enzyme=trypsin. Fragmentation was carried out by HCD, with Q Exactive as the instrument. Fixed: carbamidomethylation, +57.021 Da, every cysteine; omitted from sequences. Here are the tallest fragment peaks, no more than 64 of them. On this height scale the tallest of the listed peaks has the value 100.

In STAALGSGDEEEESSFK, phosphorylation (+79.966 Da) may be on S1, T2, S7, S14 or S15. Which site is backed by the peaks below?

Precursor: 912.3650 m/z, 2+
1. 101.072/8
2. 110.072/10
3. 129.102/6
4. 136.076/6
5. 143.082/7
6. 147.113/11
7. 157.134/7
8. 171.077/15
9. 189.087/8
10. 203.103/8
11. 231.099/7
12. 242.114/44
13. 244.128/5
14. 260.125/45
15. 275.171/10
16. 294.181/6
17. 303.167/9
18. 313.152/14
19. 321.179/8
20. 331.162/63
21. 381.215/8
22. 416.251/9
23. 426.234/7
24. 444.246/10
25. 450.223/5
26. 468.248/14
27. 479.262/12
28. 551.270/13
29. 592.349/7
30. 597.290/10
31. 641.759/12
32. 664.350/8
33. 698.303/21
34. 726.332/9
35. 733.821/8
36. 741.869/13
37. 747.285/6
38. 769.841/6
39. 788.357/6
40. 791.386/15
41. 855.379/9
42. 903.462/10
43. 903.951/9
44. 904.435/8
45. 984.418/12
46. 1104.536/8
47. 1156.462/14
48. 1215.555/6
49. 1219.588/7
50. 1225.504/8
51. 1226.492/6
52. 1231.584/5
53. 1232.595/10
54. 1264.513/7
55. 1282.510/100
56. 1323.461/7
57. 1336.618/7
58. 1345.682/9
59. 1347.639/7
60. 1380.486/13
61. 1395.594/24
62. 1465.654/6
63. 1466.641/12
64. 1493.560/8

Agreement with b3 at 260.125, b4 at 331.162 and y12 at 1380.486 is found for S7 but not for T2. S7 accounts for b3 at 260.125, b4 at 331.162 and y12 at 1380.486, which S1 cannot do. Ion(s) y4 at 468.248, y8 at 984.418 and y10 at 1156.462: match for S7, no match for S14. The site is S7, and the peptide is written STAALGS(+79.97)GDEEEESSFK.

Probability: 0.99
Peak annotations:
y1 147.113
y2 294.181
y3 381.215
y4 468.248
y5 597.290
y6 726.332
y7 855.379
y8 984.418
y10 1156.462
y11 1323.461
y12 1380.486
y13 1493.560
y13^2+ 747.285
b2 189.087
b3 260.125
b4 331.162
b5 444.246
y1-H2O 129.102
y11-H3PO4 1225.504
y12-H3PO4 1282.510
y12-H3PO4^2+ 641.759
y13-H3PO4 1395.594
y13-H3PO4^2+ 698.303
y14-H3PO4 1466.641
y14-H3PO4^2+ 733.821
b2-H2O 171.077
b3-H2O 242.114
b4-H2O 313.152
b5-H2O 426.234
a4 303.167
a5 416.251
AA internal 143.082
TAA internal 244.128